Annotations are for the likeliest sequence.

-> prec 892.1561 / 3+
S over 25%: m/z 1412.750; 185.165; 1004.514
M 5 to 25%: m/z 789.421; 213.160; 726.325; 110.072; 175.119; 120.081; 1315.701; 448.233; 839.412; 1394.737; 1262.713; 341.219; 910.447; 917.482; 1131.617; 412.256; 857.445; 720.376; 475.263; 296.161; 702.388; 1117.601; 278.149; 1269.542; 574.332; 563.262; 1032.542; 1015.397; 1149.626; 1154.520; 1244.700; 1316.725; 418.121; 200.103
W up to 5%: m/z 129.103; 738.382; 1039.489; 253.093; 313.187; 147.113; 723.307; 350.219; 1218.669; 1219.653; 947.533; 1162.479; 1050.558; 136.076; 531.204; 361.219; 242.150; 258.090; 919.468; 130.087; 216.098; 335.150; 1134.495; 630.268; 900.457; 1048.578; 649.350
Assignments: 1412.75 -> y13; 185.17 -> a2; 1004.51 -> y9; 789.42 -> y7; 213.16 -> b2; 110.07 -> Imm-H; 175.12 -> y1; 1315.70 -> y12; 1394.74 -> y13-H2O; 1262.71 -> b12; 341.22 -> b3; 917.48 -> y8; 1131.62 -> b11-H2O; 412.26 -> b4; 475.26 -> y4; 296.16 -> int(PPT); 702.39 -> y6; 1117.60 -> y10; 278.15 -> int(PPT-H2O); 574.33 -> y5; 1149.63 -> b11; 1244.70 -> b12-H2O; 200.10 -> int(QA); 313.19 -> int(IQA); 947.53 -> b9; 361.22 -> y3; 242.15 -> int(IQ); 216.10 -> int(SQ); 900.46 -> y8-NH3; 1048.58 -> b10; 649.35 -> y12-H2O 2+
Proposed peptide: VIQALGDLHTTLPPTLSQSQVNSVR
Probability: 99%
Molecular formula: C116H196N34O38
Precursor mass error: +0.6 ppm
Matched intensity: 67%
Bonds covered: 17 of 24
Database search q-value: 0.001
Measured neutral mass: 2673.446 Da
Residues whose order the peaks leave open: V1-I2, L5-H9, P14-T15, S23-V24

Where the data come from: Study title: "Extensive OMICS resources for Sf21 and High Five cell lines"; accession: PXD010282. The study covers Spodoptera frugiperda and Trichoplusia ni. Conditions of this sample: strain: Sf21; material: cells; extract: tryptic peptides, high pH reversed-phase prefractionated; method: MaxQuant Andromeda peak list, HCD FTMS. Protease used: trypsin. These are deconvoluted peaks, so an ion of higher charge, the precursor included, can appear at its 1+ m/z.